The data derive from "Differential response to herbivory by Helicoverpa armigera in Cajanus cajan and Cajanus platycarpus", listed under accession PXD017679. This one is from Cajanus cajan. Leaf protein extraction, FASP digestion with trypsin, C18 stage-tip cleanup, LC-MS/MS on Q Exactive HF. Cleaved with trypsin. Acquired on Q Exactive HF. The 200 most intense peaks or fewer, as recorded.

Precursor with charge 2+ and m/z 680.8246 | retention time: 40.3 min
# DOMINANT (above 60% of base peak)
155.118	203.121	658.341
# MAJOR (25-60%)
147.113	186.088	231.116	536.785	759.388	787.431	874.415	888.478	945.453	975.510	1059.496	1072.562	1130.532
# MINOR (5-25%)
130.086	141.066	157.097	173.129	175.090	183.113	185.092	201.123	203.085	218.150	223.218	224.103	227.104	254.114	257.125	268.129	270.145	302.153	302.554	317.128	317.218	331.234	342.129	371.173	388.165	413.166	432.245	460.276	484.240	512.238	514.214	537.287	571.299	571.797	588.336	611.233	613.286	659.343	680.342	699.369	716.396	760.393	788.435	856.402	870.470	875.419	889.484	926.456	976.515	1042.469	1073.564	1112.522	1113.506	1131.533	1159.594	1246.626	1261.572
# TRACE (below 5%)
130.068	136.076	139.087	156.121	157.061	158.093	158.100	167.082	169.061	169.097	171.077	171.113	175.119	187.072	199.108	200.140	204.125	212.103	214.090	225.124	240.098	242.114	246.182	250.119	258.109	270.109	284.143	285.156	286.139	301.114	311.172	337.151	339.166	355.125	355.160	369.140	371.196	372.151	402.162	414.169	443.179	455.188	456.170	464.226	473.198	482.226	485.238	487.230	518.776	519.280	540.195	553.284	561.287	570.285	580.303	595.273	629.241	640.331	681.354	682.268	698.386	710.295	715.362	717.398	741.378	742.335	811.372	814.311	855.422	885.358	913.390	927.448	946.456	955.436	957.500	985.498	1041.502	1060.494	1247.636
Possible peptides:
1) VMANADTPEDAVK | 99%
Calculated mass: 1359.6340 Da
Mass error: +0.5 ppm
Bonds covered: 12 of 12
Source protein: Pyruvate, phosphate dikinase (KK1_004445, A0A151STM8)
Organism: Cajanus cajan
Order not fixed by the main ion series: none
What each peak is:
m/z 130.086: y1-NH3
m/z 147.113: y1
m/z 158.093: int. AN-CO
m/z 171.113: int. AV
m/z 175.090: int. MA-CO
m/z 186.088: int. AN
m/z 187.072: int. AD
m/z 199.108: int. TP
m/z 203.085: int. MA
m/z 203.121: a2
m/z 204.125: a2 13C
m/z 227.104: int. PE
m/z 231.116: b2
m/z 246.182: y2
m/z 257.125: int. ANA
m/z 284.143: b3-H2O
m/z 286.139: int. DAV
m/z 301.114: int. NAD
m/z 302.153: b3
m/z 317.128: int. MAN
m/z 317.218: y3
m/z 342.129: int. PED
m/z 371.196: y7-H2O(2+)
m/z 372.151: int. ANAD
m/z 388.165: int. MANA
m/z 402.162: int. NADT
m/z 413.166: int. PEDA
m/z 414.169: int. PEDA 13C
m/z 432.245: y4
m/z 443.179: int. DTPE
m/z 464.226: y9-H2O(2+)
m/z 487.230: b5
m/z 512.238: int. PEDAV
m/z 561.287: y5
m/z 640.331: y6-H2O
m/z 658.341: y6
m/z 659.343: y6 13C
m/z 741.378: y7-H2O
m/z 759.388: y7
m/z 760.393: y7 13C
m/z 856.402: y8-H2O
m/z 874.415: y8
m/z 875.419: y8 13C
m/z 927.448: y9-H2O
m/z 945.453: y9
m/z 946.456: y9 13C
m/z 1042.469: y10-NH3
m/z 1059.496: y10
m/z 1060.494: y10 13C
m/z 1112.522: y11-H2O
m/z 1113.506: y11-NH3
m/z 1130.532: y11
m/z 1131.533: y11 13C
m/z 1261.572: y12
Probable second peptide in the scan: LSSPSTAQQELAK [z=2] - b2 201.123, y2 218.150, y3 331.234, y4 460.276, y5 588.336, y6 716.396, y7 787.431, y8 888.478, y9 975.510, y10 1072.562, y11 1159.594, y12 1246.626